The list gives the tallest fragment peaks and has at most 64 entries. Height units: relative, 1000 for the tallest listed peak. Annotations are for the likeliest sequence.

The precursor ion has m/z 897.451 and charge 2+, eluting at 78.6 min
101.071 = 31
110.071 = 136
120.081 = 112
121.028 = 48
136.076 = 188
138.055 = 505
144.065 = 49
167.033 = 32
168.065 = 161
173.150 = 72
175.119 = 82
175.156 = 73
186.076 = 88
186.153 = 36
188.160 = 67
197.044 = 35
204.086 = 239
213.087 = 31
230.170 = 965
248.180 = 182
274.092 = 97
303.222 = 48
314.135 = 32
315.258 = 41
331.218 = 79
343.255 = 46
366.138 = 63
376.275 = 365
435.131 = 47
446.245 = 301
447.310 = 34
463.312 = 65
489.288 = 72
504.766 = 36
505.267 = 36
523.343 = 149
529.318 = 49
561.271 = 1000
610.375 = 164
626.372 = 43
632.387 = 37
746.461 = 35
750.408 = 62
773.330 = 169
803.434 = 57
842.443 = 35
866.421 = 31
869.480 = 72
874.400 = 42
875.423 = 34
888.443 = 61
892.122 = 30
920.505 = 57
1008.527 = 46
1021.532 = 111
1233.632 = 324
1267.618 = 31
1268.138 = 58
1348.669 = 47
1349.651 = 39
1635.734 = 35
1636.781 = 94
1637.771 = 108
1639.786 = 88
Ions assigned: 120.081 immonium F, 136.076 immonium Y, 230.170 intact tag, 303.222 a_1, 314.135 internal PDT, 331.218 b_1, 376.275 y_1, 446.245 b_2, 523.343 y_2, 561.271 b_3, 610.375 y_3, 874.400 b_6, 888.443 prec-H2O²⁺, 920.505 y_5, 1233.632 y_8, 1348.669 y_9
Best hit: [+229.1629]-TDDPDTFYSFK[+229.1629]
Est. probability: 99%
Competing matches: nothing close
Modified residues: a TMT 6/10/11-plex tag on the N-terminus and a TMT 6/10/11-plex tag on K11
Monoisotopic mass: 1792.8925 Da
Explained intensity: 52%
Cleavages seen: 7 of 10
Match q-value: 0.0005
Observed mass: 1792.887 Da

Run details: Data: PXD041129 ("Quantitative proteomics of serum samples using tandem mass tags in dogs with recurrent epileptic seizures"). This one is from Canis lupus. Serum proteins reduced, alkylated, acetone precipitated, trypsin digested, TMT six-plex labeled, combined with internal standard pool; nanoLC C18 120 min gradient, Q Exactive Plus DDA Top8. Sample conditions: material: serum. Peptides were generated by digestion with trypsin.